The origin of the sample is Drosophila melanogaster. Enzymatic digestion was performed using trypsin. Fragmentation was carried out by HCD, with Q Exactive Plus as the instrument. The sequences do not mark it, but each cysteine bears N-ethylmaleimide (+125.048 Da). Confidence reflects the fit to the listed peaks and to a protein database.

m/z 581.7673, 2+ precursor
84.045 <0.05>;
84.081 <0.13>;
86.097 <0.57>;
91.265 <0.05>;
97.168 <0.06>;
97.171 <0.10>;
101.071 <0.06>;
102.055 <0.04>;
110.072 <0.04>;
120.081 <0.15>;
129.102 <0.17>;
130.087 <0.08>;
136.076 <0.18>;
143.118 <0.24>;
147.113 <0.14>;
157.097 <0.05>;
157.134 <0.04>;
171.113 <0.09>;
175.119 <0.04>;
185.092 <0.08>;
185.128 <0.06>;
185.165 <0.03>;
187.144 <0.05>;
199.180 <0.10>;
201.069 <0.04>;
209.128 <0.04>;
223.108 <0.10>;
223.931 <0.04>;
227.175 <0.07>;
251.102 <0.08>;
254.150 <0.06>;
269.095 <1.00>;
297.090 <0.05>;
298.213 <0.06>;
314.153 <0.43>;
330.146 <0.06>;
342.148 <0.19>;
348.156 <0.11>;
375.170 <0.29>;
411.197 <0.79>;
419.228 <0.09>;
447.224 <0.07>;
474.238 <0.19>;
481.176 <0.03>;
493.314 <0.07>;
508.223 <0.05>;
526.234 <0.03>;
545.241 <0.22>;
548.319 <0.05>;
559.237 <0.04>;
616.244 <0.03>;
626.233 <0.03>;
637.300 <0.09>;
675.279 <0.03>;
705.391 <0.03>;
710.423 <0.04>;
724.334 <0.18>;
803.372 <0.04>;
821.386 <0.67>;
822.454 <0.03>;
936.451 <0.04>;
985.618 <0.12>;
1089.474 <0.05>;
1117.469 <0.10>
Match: CLPSYVCK
Reliability: 0.99
Chemical formula: C52H79N11O15S2
Precursor mass error: +0.2 ppm
Bonds covered: 6 of 7
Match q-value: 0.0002
Observed mass: 1161.520 Da
Residues the ladder does not order: C1-L2
Fragment matches: 84.081 -> immonium K-NH3 | 86.097 -> immonium L/I | 129.102 -> y1-H2O | 130.087 -> y1-NH3 | 136.076 -> immonium Y | 147.113 -> y1 | 157.097 -> internal PS-CO | 185.092 -> internal PS | 201.069 -> a1 | 223.108 -> internal SY-CO | 251.102 -> internal SY | 314.153 -> a2 | 330.146 -> internal PSY-H2O | 342.148 -> b2 | 348.156 -> internal PSY | 375.170 -> y2 | 411.197 -> y6^2+ | 447.224 -> internal PSYV | 474.238 -> y3 | 508.223 -> b4-H2O | 526.234 -> b4 | 637.300 -> y4 | 675.279 -> internal PSYVC | 724.334 -> y5 | 803.372 -> y6-H2O | 821.386 -> y6